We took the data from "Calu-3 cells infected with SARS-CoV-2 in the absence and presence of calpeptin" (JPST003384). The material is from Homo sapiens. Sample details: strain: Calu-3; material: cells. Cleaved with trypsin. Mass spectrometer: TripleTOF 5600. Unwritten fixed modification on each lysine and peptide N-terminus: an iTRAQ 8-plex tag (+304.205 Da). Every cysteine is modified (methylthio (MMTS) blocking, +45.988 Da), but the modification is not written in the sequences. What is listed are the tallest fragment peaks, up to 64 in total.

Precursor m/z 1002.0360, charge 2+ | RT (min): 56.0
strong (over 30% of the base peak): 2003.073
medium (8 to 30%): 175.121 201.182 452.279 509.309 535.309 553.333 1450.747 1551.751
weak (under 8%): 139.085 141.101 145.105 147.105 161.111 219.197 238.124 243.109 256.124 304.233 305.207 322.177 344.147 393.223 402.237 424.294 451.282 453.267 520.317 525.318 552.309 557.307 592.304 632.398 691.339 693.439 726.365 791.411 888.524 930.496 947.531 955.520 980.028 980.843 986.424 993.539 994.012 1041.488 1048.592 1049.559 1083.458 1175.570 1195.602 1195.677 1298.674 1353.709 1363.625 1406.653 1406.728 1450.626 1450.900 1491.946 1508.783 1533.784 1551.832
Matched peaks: y1 = 175.121, y3 = 393.223, y10 = 1195.602, y12 = 1353.709, y13 = 1450.747, b1 = 452.279, b2 = 553.333, b6 = 955.520, b9 = 1298.674, y8-NH3 = 930.496, y14-H2O = 1533.784, b2-H2O = 535.309, a1 = 424.294, prec-NH3^2 = 993.539, prec = 2003.073
Suggested sequence: FTPGTFTNQIQAAFR [high, 99%]
Mods: only the fixed ones; Chemical formula: C85[13C]7H139N24[15N]O25; Precursor error: -0.2 ppm; Cleavages seen: 8 of 14; From protein: Small ribosomal subunit protein uS2 (RPSA, P08865); Residues: 103-117; Organism: Homo sapiens; Measured neutral mass: 2002.057 Da; Order not shown by the fragments: G4-T5, T7-Q9, I10-A12, A13-F14